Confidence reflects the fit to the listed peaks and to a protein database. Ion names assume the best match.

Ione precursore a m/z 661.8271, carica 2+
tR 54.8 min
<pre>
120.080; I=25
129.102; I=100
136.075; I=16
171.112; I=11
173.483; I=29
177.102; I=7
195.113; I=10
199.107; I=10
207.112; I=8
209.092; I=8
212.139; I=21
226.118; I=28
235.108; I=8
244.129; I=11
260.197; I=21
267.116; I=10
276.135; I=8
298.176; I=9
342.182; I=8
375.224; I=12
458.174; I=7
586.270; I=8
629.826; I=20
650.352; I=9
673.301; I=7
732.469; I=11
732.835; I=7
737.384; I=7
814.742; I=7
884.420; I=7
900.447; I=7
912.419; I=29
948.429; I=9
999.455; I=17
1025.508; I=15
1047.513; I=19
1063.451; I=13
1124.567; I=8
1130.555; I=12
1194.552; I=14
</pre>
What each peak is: 120.08: F immonium, 212.14: b2-CH4SO, 260.20: y2, 629.83: precursor-CH4SO++, 1047.51: y8, 999.46: b8-CH4SO, 136.08: Y immonium, 1194.55: y9, 1063.45: b8, 375.22: y3, 1130.56: y9-CH4SO, 948.43: b7, 650.35: y5, 276.14: b2, 586.27: b4, 673.30: b5, 737.38: y6, 900.45: y7, 458.17: internal M(ox)FY
Top hit: KM(ox)FYSFQDKL
Confidence: high, 99%
Molecular formula: C62H91N13O17S; Explained intensity: 42%; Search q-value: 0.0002; Measured neutral mass: 1321.640 Da

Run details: Origin (species): Homo sapiens. Experimental condition: run type: fraction series; strain: SK-N-MC expressing HLA-A*02:01; material: cells; health: Ewing sarcoma; treatment: interferon gamma; dose: 100 IU/mL; time: 24 h; extract: HLA class I peptides (bb7.2 immunoprecipitation); fraction: 4. The spectra come from peptides that were not subjected to protease digestion. Tandem mass spectra were obtained on Orbitrap Fusion by means of HCD fragmentation.